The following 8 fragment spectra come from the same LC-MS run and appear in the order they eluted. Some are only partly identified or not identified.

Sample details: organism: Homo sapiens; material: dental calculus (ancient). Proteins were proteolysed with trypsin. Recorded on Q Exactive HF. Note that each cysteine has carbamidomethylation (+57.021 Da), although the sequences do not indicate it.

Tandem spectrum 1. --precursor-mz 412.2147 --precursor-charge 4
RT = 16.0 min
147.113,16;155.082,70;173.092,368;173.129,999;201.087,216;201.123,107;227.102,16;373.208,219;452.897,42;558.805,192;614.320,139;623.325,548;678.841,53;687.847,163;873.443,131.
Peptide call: not identified

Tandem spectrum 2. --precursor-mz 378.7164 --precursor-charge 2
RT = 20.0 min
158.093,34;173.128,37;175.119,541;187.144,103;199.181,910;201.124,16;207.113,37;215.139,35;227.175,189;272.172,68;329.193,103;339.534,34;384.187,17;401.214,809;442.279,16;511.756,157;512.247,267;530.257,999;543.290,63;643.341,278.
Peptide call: LLPNGDK
Est. probability: 35%
Annotation:
199.181 → a2
227.175 → b2
512.247 → y5-H2O
530.257 → y5
643.341 → y6

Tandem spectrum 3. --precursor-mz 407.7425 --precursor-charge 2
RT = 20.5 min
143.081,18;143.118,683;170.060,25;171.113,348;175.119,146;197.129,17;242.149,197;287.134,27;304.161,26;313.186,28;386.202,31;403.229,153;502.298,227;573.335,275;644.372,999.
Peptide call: AVAAVVER
Est. probability: 95%
Precursor error: -0.5 ppm | Bonds covered: 6 of 7 | Residues the ladder does not order: A1-V2
Annotation:
143.081 → internal AA
143.118 → a2
171.113 → b2
175.119 → y1
242.149 → b3
287.134 → y2-NH3
304.161 → y2
313.186 → b4
386.202 → y3-NH3
403.229 → y3
502.298 → y4
573.335 → y5
644.372 → y6

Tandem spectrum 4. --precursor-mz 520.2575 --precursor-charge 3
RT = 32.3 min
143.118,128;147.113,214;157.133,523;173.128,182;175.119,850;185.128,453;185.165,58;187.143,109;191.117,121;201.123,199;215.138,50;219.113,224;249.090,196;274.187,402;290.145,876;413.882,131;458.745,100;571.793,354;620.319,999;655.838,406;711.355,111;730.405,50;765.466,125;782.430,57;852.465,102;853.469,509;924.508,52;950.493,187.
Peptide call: M(ox)TAPPELREIDDR
Est. probability: 90%
Precursor error: +3.2 ppm | Bonds covered: 6 of 12 | Residues the ladder does not order: M1-T2, P5-E6, L7-D11
Annotation:
175.119 → y1
249.090 → b2
290.145 → y2
413.882 → y10^3
458.745 → y7^2
571.793 → y9^2
620.319 → y10^2
655.838 → y11^2

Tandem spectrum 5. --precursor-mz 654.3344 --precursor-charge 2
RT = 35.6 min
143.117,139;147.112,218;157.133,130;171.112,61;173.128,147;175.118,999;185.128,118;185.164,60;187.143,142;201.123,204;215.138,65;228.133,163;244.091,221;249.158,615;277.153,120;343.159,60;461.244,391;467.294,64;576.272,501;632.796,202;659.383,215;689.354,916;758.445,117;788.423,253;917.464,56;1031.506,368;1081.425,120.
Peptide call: YLNEVLDGTGAR
Est. probability: 98%
Precursor error: +1.9 ppm | Bonds covered: 7 of 11 | Residues the ladder does not order: Y1-L2, G8-A11
Annotation:
175.118 → y1
228.133 → internal LN
244.091 → internal NE
249.158 → a2
277.153 → b2
343.159 → internal NEV
461.244 → y5
576.272 → y6
689.354 → y7
788.423 → y8
917.464 → y9
1031.506 → y10

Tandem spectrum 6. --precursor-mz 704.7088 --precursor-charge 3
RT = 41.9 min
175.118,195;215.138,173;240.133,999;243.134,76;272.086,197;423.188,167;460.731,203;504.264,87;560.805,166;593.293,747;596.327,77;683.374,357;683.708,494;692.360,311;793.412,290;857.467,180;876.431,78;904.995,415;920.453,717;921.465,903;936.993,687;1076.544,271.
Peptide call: (pyro)-QKPGQSRLELAGATVGIM(ox)EK
Est. probability: 90%
Precursor error: +0.0 ppm | Bonds covered: 8 of 19 | Residues the ladder does not order: Q1-K2, P3-E9, G12-A13, G16-I17, M18-K20
Annotation:
215.138 → internal LE-CO
240.133 → b2
243.134 → internal LE
423.188 → y3
504.264 → b9^2
560.805 → b10^2
593.293 → y5
596.327 → b11^2
683.374 → prec-CH4SO^3
683.708 → prec-CH4SO^3 13C
692.360 → y6
793.412 → y7
857.467 → y9-CH4SO
904.995 → y18-CH4SO^2
921.465 → y9
936.993 → y18^2

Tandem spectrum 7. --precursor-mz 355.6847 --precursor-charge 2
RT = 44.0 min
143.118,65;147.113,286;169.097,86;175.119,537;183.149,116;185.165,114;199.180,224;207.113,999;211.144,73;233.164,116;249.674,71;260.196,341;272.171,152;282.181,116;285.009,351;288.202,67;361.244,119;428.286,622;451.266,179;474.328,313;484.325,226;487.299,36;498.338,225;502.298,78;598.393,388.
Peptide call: no reliable match

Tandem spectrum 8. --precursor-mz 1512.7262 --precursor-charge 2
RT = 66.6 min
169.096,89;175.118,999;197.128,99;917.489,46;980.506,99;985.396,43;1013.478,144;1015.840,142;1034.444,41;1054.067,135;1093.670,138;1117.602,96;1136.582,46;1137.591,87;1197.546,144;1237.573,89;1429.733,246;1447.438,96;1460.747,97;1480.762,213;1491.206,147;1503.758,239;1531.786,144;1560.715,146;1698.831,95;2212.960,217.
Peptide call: none found